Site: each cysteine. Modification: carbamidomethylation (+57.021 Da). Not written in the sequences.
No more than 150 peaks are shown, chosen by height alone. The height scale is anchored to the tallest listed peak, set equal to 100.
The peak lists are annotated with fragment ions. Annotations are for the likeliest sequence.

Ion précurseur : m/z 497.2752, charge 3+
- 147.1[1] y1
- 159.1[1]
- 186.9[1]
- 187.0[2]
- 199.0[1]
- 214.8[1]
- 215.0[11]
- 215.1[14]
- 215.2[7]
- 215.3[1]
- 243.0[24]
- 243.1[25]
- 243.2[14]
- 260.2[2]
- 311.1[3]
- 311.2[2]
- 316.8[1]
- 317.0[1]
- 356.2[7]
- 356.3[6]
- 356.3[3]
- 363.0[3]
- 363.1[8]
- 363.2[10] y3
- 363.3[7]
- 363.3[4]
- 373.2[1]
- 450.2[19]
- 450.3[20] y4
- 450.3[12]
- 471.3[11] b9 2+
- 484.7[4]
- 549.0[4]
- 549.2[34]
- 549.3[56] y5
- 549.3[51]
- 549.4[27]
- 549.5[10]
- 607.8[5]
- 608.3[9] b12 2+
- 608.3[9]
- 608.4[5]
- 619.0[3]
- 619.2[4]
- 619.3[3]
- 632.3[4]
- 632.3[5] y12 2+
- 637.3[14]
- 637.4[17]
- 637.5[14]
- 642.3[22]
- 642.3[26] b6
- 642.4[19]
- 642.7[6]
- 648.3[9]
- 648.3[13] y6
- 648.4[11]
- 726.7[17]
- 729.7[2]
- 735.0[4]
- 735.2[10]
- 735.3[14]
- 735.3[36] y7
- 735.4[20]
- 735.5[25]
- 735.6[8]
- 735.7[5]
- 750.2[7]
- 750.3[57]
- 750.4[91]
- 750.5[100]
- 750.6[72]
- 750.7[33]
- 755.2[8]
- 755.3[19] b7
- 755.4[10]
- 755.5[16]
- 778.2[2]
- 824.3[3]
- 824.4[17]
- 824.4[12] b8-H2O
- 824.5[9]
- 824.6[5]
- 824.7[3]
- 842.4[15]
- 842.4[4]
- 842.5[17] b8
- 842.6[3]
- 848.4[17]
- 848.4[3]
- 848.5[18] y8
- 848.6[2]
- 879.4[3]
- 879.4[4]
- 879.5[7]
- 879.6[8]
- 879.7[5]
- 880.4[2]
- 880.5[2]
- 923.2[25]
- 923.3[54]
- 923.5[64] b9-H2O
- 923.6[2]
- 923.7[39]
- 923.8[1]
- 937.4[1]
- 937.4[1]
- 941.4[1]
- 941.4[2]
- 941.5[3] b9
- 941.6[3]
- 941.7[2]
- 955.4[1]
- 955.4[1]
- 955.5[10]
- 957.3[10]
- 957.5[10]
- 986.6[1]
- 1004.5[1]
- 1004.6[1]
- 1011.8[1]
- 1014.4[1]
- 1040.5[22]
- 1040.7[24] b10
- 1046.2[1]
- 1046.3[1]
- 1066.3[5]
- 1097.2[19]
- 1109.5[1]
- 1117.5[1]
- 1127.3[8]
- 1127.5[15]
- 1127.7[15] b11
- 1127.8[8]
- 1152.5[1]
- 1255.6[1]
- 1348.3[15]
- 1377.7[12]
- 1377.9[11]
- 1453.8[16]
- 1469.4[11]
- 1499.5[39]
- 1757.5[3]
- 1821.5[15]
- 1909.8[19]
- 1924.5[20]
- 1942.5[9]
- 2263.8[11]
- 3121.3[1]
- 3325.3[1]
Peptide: INETAIISVVSSEK (prob. 90%)
Modified residues: none
Monoisotopic mass: 1488.8035 Da
Cleavages seen: 9 of 13
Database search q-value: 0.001
Specificity: one end was not made by the enzyme
Order taken from the database: I1-N2, E3-I6

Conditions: Organisms in this study: Mycoplasmoides genitalium G37 and Mycoplasma mycoides subsp. capri str. GM12. Experimental condition: strain: JCVI-Syn3A; material: membrane-enriched cell fraction; genotype: synthetic minimal genome; medium: SP4 medium with 3 mg/mL maltose; time: stationary phase; extract: trypsin/Lys-C digest, C18 cleanup. Protease: trypsin. Data were collected on LTQ Orbitrap Velos Pro. The fragment scans are low resolution (about ±0.5 m/z).